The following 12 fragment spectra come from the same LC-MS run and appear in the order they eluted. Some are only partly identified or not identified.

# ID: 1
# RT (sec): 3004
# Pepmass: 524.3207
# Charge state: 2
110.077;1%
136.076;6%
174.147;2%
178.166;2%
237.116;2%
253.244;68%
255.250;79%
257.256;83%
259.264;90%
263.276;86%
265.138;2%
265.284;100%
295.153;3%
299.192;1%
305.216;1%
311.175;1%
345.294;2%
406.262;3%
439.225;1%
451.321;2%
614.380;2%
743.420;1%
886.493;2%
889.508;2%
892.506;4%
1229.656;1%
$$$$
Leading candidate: no reliable match

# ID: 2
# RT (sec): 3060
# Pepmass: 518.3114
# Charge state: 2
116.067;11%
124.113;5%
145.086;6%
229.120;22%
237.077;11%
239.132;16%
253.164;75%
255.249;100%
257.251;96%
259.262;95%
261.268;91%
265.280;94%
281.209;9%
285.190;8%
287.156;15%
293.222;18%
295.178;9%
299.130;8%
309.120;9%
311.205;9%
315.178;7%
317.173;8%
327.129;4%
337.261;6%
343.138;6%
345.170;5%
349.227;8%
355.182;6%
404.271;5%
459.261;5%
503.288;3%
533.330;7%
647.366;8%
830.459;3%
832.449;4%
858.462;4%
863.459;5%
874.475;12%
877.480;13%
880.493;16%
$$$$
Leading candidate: unknown

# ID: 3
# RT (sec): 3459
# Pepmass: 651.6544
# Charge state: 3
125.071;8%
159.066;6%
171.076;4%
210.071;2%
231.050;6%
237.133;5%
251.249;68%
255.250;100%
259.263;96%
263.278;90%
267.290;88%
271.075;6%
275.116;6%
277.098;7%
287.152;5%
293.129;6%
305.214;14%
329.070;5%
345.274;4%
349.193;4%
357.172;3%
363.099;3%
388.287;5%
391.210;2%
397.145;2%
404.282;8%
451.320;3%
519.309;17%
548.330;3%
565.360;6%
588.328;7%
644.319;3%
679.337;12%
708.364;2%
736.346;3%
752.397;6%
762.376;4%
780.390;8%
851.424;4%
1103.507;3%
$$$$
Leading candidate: unknown

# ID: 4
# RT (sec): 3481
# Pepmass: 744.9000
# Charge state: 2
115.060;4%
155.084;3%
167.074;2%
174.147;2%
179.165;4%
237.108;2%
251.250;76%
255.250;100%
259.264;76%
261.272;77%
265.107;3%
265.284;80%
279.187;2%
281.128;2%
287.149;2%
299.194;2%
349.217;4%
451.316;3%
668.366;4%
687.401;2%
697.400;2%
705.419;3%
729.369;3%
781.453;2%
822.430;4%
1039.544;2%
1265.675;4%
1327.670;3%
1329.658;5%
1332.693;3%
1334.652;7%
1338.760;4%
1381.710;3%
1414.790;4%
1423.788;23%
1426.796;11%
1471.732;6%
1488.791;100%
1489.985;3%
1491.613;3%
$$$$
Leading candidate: (tmtpro)-NSSDLGC(cam)K(tmtpro)
P(correct): 35%
Also possible: other, 65%
Interpreted peaks: y1+ 451.316 | y3+ 668.366 | y4+ 781.453 | precursor+ 1488.791

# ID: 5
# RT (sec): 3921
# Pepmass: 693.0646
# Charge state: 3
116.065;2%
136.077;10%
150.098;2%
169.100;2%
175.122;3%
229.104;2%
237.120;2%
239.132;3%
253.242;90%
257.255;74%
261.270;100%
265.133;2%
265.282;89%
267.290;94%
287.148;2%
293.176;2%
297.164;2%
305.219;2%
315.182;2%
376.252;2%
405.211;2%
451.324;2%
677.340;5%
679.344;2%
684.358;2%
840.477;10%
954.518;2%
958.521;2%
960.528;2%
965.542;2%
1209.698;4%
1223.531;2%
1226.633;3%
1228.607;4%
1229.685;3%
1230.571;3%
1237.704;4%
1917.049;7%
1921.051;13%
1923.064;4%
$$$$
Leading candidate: none found

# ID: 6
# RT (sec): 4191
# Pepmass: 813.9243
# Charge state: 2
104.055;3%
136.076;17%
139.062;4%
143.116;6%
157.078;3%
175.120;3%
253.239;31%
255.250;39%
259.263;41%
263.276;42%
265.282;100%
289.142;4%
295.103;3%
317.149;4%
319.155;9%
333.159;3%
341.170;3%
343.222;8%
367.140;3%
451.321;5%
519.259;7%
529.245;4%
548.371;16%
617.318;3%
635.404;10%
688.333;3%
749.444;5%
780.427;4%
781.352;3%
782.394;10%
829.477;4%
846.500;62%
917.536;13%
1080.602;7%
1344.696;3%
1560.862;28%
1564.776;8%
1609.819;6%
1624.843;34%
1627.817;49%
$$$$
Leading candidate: unassigned

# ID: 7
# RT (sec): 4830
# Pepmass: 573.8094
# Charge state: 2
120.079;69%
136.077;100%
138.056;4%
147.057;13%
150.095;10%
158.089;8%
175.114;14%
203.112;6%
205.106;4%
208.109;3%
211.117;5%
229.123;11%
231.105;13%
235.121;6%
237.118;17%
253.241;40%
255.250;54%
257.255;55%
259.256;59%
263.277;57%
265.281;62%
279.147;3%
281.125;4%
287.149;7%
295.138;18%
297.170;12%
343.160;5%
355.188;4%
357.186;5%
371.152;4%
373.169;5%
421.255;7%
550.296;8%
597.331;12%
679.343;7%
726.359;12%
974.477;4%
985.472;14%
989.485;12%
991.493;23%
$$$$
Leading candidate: not identified

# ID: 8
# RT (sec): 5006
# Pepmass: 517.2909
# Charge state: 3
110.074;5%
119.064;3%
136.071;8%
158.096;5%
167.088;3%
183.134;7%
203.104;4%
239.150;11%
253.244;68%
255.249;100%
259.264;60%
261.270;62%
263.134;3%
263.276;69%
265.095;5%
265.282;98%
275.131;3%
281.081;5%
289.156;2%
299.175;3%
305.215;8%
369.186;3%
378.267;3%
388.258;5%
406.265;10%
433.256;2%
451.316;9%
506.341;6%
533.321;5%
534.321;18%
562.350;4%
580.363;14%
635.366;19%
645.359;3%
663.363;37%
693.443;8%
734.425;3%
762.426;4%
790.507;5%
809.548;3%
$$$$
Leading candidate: unidentified

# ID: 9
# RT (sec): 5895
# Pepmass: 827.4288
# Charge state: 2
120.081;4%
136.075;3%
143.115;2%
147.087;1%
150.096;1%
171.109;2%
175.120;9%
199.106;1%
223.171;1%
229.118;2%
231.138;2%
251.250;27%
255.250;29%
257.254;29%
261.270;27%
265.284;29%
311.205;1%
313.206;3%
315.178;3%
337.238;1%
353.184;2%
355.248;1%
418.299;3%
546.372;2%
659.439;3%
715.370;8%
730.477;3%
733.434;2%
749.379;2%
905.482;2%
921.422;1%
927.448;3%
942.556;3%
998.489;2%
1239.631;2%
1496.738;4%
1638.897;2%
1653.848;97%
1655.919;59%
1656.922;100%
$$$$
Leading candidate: (tmtpro)-GGQSDGDAVAGFLR
P(correct): 50%
Also possible: other, 50%
Interpreted peaks: immonium F 120.081 | y1+ 175.120 | y7+ 733.434 | b5+ 749.379 | y9+ 905.482 | b7+ 921.422 | precursor+ 1653.848

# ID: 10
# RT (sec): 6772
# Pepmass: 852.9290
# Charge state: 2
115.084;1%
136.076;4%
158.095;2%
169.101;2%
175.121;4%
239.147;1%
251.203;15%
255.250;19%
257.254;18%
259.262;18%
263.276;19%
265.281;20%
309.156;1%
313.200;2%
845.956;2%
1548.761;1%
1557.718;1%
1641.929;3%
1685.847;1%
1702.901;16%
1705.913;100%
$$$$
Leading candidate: (tmtpro)-YGGDEIPFSPYR
P(correct): 60%
Also possible: other, 40%
Interpreted peaks: immonium Y 136.076 | y1-NH3+ 158.095 | y1+ 175.121

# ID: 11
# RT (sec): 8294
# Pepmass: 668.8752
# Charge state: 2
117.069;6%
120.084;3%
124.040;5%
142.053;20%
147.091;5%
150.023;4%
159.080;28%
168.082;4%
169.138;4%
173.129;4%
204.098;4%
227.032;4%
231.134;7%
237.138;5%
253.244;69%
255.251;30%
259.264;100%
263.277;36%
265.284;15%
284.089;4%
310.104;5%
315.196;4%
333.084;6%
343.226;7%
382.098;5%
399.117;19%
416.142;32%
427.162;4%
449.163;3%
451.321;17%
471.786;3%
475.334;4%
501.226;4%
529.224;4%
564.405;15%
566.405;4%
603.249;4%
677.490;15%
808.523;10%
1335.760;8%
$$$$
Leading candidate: no peptide assigned

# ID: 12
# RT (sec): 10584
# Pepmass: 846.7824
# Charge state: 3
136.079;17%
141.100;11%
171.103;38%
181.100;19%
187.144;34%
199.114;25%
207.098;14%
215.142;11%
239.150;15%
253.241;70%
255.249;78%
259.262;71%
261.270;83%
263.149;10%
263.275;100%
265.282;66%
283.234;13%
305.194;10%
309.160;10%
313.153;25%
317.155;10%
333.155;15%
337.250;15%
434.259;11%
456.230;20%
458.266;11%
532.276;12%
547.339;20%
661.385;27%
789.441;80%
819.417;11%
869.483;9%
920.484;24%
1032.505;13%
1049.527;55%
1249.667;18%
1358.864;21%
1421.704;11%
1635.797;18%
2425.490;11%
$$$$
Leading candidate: no peptide assigned
Some peaks fit a peptide that may have been co-isolated: (tmtpro)-EINQMEISGDITLTSAAPTMI (3+, m/z 847.10): y5+ 532.276 | b2+ 547.339 | b3+ 661.385 | b4+ 789.441 | b5+ 920.484 | b6+ 1049.527

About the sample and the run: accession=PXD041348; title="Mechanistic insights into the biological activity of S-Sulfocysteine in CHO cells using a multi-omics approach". The sample was obtained from Cricetulus griseus. The proteins had been digested by trypsin. Acquisition was done on timsTOF Pro.